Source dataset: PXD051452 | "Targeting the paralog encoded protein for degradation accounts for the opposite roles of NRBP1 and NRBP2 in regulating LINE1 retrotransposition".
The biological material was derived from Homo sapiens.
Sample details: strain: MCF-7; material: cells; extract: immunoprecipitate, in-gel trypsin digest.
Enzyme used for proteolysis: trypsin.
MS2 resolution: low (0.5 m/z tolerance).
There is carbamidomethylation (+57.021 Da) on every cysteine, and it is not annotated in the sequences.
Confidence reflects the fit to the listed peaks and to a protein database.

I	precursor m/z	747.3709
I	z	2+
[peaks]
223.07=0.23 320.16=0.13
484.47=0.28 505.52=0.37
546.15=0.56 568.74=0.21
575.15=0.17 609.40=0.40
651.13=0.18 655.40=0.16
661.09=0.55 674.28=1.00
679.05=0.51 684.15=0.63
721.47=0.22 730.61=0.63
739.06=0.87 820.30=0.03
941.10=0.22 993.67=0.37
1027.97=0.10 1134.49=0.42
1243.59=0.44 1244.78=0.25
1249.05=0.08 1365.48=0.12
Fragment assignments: 546.15 = y5; 674.28 = y6; 1243.59 = y11; 679.05 = y12²⁺; 820.30 = b7; 1134.49 = b10; 320.16 = b3-H2O; 223.07 = a2; 1244.78 = y11+i
Plausible peptides:
1) HISESHEKGENVK - very high
Modifications: none; Theoretical neutral mass: 1492.7270 Da; Mass error: +0.2 ppm; Cleavages seen: 5 of 12; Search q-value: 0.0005; Organism: Homo sapiens